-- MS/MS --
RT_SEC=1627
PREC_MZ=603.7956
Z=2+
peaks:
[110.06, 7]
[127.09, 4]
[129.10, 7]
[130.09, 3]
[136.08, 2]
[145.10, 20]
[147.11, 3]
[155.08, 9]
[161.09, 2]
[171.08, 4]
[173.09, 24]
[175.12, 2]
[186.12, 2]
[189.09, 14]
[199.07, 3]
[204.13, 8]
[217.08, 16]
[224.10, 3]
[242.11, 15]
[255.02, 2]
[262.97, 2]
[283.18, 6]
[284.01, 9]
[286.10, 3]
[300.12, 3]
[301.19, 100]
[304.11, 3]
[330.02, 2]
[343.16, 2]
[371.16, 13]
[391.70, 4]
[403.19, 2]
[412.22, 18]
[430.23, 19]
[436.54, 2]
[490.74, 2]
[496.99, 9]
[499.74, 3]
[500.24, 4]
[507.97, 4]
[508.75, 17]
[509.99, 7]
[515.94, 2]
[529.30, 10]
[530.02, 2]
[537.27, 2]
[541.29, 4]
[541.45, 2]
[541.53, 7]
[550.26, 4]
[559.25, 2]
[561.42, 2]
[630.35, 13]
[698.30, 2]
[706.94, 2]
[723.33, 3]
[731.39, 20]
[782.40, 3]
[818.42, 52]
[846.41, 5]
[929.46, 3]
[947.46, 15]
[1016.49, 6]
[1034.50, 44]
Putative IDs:
* ATSESTTVEPGK (prob. 99%)
Calculated mass: 1205.5776 Da
Precursor error: -0.8 ppm
Intensity explained: 80%
Protein: Aspartate-rich protein 1 (DRICH1, Q6PGQ1)
Position in protein: 37-48
Taxon: Homo sapiens
Order not shown by the fragments: A1-T2
Explained peaks:
y1	147.11
y2	204.13
y3	301.19
y4	430.23
y5	529.30
y6	630.35
y7	731.39
y8	818.42
y9	947.46
y10	1034.50
b2	173.09
y1-H2O	129.10
y1-NH3	130.09
y2-H2O	186.12
y3-H2O	283.18
y4-H2O	412.22
y9-H2O	929.46
y10-H2O	1016.49
y10-H2O++	508.75
b2-H2O	155.08
b3-H2O	242.11
b4-H2O	371.16
a2	145.10
int(TS-CO)	161.09
int(TS-H2O)	171.08
int(TS)	189.09
int(SE-H2O)	199.07
int(SE)	217.08
int(SES-H2O)	286.10
int(SES)	304.11

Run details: The biological material was derived from Homo sapiens. Dissociation method: HCD.